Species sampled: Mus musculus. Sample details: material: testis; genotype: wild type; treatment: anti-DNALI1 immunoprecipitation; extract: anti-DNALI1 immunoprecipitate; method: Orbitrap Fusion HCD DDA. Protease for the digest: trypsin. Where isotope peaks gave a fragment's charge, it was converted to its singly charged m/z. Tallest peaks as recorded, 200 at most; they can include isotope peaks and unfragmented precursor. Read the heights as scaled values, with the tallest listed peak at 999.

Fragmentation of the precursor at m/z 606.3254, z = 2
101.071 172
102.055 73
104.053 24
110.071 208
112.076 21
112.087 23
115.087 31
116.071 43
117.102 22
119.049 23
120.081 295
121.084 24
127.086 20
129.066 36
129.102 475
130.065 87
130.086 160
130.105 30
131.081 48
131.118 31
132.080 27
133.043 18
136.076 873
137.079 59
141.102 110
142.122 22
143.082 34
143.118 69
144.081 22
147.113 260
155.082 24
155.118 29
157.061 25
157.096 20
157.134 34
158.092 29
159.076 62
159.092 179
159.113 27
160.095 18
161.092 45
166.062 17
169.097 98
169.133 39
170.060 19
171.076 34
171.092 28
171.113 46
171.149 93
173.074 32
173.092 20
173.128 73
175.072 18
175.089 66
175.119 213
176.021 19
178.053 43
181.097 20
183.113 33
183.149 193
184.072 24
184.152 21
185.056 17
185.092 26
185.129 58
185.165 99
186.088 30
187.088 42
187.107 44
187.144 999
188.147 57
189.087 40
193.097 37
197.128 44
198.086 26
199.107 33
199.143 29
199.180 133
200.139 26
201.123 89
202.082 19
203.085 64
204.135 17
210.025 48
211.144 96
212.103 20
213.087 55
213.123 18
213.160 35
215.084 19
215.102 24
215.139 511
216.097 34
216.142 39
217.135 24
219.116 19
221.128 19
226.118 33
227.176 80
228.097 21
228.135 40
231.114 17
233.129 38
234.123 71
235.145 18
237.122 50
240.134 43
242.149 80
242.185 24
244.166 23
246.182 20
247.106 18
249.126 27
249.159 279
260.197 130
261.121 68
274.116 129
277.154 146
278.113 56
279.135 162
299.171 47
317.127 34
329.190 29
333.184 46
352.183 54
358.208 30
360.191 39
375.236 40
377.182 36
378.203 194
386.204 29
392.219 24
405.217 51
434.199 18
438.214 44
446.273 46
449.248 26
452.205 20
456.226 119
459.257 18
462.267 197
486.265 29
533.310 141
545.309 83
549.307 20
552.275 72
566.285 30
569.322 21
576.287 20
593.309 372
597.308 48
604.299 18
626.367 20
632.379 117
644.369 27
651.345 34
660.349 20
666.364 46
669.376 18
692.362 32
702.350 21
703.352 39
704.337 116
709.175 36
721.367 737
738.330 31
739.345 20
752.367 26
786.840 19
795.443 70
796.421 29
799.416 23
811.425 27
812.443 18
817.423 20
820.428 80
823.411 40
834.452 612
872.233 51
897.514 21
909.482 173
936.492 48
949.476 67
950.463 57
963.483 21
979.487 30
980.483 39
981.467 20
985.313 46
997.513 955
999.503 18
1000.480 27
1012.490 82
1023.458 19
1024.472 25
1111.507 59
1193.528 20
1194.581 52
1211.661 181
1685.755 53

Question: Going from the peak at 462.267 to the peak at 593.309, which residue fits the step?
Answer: The observed gap, 131.042, agrees with the residue mass of methionine (M), 131.040.

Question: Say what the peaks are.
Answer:
* 187.144 = a2
* 997.513 = y8
* 136.076 = imm(Y)
* 721.367 = y6
* 834.452 = y7
* 215.139 = b2
* 593.309 = y5
* 249.159 = internal LY-CO
* 175.119 = y1
* 462.267 = y4
* 378.203 = b3
* 101.071 = imm(Q)
* 277.154 = internal LY
* 704.337 = y6-NH3
* 201.123 = internal SL
* 242.149 = internal LQ
* 173.128 = internal SL-CO
* 137.079 = imm(Y) isotope
* 188.147 = a2 isotope
* 352.183 = y6-H2O++
* 197.128 = b2-H2O
* 375.236 = y3
* 703.352 = y6-H2O
* 360.191 = b3-H2O
* 216.142 = b2 isotope
* 980.483 = y8-NH3
* 183.113 = internal SL-H2O
* 358.208 = y3-NH3
* 158.092 = y1-NH3
* 157.061 = internal SS-H2O
* 104.053 = imm(M)
* 112.087 = imm(R-NH3)
* 817.423 = y7-NH3
* 576.287 = y5-NH3
* 175.072 = internal SS

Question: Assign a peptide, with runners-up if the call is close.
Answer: TLYLQMSSLR
Match confidence: 99%
Runners-up: n/a

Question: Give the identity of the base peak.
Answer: m/z 187.144 = a2; the first 2 residues (TL), charge 1+, minus CO.

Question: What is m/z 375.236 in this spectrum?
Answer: The peak at m/z 375.236 is assigned to y3, which represents the last 3 residues (SLR), charge 1+.